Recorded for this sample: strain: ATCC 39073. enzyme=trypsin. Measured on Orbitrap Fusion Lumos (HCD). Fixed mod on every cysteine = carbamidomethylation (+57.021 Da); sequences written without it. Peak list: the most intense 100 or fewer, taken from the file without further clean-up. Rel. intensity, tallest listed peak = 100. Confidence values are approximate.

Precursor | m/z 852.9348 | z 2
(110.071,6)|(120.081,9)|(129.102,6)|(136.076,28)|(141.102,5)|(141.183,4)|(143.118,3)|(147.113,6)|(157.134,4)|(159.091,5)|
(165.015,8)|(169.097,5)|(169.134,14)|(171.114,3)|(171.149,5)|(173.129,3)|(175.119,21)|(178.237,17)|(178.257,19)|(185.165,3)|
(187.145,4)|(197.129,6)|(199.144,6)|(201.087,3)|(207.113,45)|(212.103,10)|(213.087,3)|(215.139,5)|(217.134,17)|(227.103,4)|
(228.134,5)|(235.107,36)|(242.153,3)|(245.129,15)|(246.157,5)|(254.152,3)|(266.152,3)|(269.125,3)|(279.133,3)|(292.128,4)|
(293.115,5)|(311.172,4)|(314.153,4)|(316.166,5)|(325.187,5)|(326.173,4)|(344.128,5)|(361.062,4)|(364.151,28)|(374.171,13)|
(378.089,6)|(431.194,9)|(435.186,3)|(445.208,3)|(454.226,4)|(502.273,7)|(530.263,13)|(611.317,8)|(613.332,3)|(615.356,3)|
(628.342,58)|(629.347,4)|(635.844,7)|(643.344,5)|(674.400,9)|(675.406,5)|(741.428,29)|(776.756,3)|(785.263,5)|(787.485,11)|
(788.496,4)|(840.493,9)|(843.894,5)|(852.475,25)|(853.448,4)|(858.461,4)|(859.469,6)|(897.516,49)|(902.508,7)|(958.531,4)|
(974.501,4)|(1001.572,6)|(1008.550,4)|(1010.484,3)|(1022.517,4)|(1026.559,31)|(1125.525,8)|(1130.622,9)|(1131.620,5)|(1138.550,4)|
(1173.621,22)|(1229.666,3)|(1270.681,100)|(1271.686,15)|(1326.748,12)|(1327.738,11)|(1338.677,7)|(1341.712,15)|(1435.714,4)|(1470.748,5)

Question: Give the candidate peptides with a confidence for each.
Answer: AYEAPFEGVIPNLER
Assignment confidence: 0.99
Other possibilities: n/a

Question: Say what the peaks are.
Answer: 120.081 imm. F, 136.076 imm. Y, 141.102 int. AP-CO, 169.097 int. AP, 175.119 y1, 201.087 int. EA, 207.113 a2, 212.103 int. PN, 217.134 int. PF-CO, 228.134 int. NL, 235.107 b2, 245.129 int. PF, 293.115 int. YE, 316.166 int. APF, 325.187 int. IPN, 364.151 b3, 374.171 int. PFE, 431.194 int. PFEG, 435.186 b4, 445.208 int. EAPF, 530.263 int. PFEGV, 611.317 y5-NH3, 628.342 y5, 629.347 y5 M+1, 635.844 y11^2, 643.344 int. PFEGVI, 741.428 y6, 840.493 y7, 897.516 y8, 1008.550 y9-H2O, 1026.559 y9, 1173.621 y10, 1270.681 y11, 1271.686 y11 M+1, 1341.712 y12, 1470.748 y13

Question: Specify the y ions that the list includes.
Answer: y1, y5, y6, y7, y8, y9, y10, y11, y12 and y13.

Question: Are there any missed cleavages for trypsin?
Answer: Count: 0.

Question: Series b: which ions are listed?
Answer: b2, b3 and b4.